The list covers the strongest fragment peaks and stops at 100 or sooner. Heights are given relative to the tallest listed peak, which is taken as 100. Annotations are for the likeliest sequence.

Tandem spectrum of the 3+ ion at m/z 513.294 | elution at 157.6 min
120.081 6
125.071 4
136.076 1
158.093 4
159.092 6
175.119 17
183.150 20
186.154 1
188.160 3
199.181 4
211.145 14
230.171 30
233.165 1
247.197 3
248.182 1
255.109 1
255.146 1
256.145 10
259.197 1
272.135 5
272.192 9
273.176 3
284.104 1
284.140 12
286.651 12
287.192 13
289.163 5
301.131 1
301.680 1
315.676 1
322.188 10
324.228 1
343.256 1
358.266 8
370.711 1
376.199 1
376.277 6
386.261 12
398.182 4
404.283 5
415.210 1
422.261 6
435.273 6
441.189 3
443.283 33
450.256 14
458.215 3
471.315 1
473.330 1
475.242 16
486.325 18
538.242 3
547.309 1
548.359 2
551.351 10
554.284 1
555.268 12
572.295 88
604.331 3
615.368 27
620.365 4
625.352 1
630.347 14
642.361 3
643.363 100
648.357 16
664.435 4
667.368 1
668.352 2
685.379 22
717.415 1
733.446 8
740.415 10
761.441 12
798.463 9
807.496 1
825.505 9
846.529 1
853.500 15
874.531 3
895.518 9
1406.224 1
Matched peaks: 175.119: y1 | 289.163: y2 | 475.242: y3 | 572.295: y4 | 286.651: y4^2 | 685.379: y5 | 798.463: y6 | 895.518: y7 | 287.192: b1 | 386.261: b2 | 443.283: b3 | 643.363: b5 | 740.415: b6 | 853.500: b7 | 158.093: y1-NH3 | 272.135: y2-NH3 | 458.215: y3-NH3 | 554.284: y4-H2O | 555.268: y4-NH3 | 668.352: y5-NH3 | 625.352: b5-H2O | 259.197: a1 | 358.266: a2 | 615.368: a5 | 825.505: a7 | 183.150: internal PL-CO | 211.145: internal PL | 256.145: internal PW-CO | 284.140: internal PW | 301.131: internal WN | 324.228: internal PLL | 398.182: internal PWN | 159.092: immonium W | 230.171: whole tag
Sequence: (tmt)-GVGAEPLLPWNR - 0.99
Modifications: a TMT 6/10/11-plex tag on the N-terminus; Molecular formula: C68[13C]4H113N18[15N]O18; Calculated mass: 1536.8616 Da; Matched intensity: 72%; Cleavages seen: 10 of 11; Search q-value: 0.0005; Neutral mass: 1536.860 Da

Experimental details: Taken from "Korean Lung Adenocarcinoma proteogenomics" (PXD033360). The sample derives from Homo sapiens. Conditions of this sample: material: lung tissue; clinical group: never-smoker lung adenocarcinoma without EGFR or ALK alteration; extract: tryptic peptides, high-pH reversed-phase fraction, global proteome; fraction: 7. Digest: trypsin. The peptide ions were fragmented by HCD; the mass spectrometer was Q Exactive.